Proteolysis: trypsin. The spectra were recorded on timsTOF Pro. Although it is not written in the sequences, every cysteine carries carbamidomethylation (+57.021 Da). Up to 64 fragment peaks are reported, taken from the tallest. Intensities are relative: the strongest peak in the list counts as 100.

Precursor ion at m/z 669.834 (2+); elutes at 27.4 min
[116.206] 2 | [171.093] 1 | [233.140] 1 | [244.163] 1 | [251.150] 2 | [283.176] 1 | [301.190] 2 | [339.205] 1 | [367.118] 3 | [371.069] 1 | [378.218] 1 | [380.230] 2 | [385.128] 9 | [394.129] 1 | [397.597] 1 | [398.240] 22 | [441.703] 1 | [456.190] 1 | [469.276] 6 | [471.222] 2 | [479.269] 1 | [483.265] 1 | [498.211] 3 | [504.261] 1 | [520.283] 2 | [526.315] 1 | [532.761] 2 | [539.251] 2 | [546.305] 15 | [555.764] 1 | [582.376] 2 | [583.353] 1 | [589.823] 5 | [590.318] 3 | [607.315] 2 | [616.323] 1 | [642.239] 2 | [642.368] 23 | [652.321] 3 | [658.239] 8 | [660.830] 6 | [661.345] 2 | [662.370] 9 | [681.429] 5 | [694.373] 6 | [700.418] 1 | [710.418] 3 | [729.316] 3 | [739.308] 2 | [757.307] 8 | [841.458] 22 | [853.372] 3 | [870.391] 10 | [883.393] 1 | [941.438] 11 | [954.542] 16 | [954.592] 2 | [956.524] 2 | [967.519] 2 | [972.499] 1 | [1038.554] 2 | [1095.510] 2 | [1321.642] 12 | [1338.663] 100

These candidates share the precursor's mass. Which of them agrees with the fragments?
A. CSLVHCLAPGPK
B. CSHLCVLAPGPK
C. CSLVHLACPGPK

B - CSHLCVLAPGPK. Matched b and y ions per candidate: 11 for A, 17 for B and 8 for C.

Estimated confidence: near certain
Annotated peaks:
| m/z | ion |
|---|---|
| 244.163 | y2 |
| 251.150 | int HL |
| 283.176 | y6-NH3(2+) |
| 301.190 | y3 |
| 339.205 | int LAPG |
| 367.118 | b3-H2O |
| 380.230 | y4-H2O |
| 385.128 | b3 |
| 398.240 | y4 |
| 469.276 | y5 |
| 471.222 | b8(2+) |
| 498.211 | b4 |
| 539.251 | b10-H2O(2+) |
| 546.305 | y10(2+) |
| 589.823 | y11(2+) |
| 658.239 | b5 |
| 660.830 | parent-H2O(2+) |
| 681.429 | y7 |
| 729.316 | a6 |
| 739.308 | b6-H2O |
| 757.307 | b6 |
| 841.458 | y8 |
| 870.391 | b7 |
| 941.438 | b8 |
| 954.542 | y9 |
| 1095.510 | b10 |
| 1338.663 | parent |